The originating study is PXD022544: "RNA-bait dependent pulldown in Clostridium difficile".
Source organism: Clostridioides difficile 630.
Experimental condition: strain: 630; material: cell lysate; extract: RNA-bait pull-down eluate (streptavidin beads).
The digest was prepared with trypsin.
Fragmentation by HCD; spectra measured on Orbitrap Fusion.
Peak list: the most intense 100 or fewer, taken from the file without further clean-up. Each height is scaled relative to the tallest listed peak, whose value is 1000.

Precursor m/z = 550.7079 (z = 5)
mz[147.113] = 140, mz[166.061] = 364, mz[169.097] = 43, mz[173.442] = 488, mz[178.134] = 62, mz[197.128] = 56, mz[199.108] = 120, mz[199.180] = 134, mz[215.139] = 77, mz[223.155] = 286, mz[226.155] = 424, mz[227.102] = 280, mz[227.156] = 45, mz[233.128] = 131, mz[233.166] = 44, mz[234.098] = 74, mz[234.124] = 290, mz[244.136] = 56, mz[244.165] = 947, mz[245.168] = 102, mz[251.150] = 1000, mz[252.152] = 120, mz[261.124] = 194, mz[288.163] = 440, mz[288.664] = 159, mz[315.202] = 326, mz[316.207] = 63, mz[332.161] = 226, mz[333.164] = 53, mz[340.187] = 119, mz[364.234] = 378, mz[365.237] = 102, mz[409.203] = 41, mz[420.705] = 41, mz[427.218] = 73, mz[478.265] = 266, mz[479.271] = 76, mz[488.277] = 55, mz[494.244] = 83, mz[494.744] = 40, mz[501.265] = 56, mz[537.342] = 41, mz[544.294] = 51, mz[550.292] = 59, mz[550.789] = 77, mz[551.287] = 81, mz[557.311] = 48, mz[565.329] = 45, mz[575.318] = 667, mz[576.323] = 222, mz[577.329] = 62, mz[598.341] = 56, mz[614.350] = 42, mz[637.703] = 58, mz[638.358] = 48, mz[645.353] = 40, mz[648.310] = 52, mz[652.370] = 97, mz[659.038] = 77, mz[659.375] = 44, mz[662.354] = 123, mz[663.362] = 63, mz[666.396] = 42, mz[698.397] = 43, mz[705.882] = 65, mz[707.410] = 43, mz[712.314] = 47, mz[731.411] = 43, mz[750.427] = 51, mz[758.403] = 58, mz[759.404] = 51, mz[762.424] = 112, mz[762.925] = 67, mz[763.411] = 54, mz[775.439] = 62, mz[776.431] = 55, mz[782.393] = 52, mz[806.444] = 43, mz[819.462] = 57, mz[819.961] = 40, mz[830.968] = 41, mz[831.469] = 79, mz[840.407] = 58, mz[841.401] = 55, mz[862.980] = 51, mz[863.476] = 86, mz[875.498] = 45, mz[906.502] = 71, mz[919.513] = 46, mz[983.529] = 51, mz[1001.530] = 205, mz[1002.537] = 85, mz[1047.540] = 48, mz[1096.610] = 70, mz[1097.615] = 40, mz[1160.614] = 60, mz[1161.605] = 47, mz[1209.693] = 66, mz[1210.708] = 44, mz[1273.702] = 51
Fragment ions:
  147.113 y(1) +K
  244.165 y(2) +P
  315.202 y(3) +A
  478.265 y(4) +Y
  575.318 y(5) +P
  288.163 y(5)^2
  662.354 y(6) +S
  775.439 y(7) +L
  1001.530 y(9) +PE
  501.265 y(9)^2
  758.403 y(20)^3
  251.150 b(2) +IH
  364.234 b(3) +I
  598.341 b(10)^2
  698.397 b(12)^2 +IS
  762.424 b(13)^2 +Q
  659.038 b(17)^3
  226.155 y(2)-H2O
  983.529 y(9)-H2O
  223.155 a(2)
  169.097 int(AP)
  197.128 int(TI-H2O)
  199.108 int(PE-CO)
  215.139 int(TI)
  227.102 int(PE)
  233.128 int(PY-CO)
  261.124 int(PY)
  332.161 int(PYA)
  340.187 int(PEL)
  427.218 int(PELS)
  652.370 int(PKPELS)
  227.156 y(2)-H2O M+1
  245.168 y(2) M+1
  252.152 b(2) M+1
  288.664 y(5)^2 M+1
  316.207 y(3) M+1
  333.164 int(PYA) M+1
  365.237 b(3) M+1
  479.271 y(4) M+1
  576.323 y(5) M+1
  577.329 y(5) M+2
  659.375 b(17)^3 M+1
  663.362 y(6) M+1
  762.925 b(13)^2 M+1
  1002.537 y(9) M+1
Interpretation: IHILGEM[Oxidation]RKTISQPKPELSPYAPK (confidence 99%)
Calculated monoisotopic mass: 2748.4997 Da; Mass error: +1.3 ppm; Explained intensity: 68%; Protein: Polyribonucleotide nucleotidyltransferase (pnp, Q18BI4); Species: Clostridioides difficile; Residues the ladder does not order: I1-H2, G5-T10, I11-S12, P14-K15, P16-E17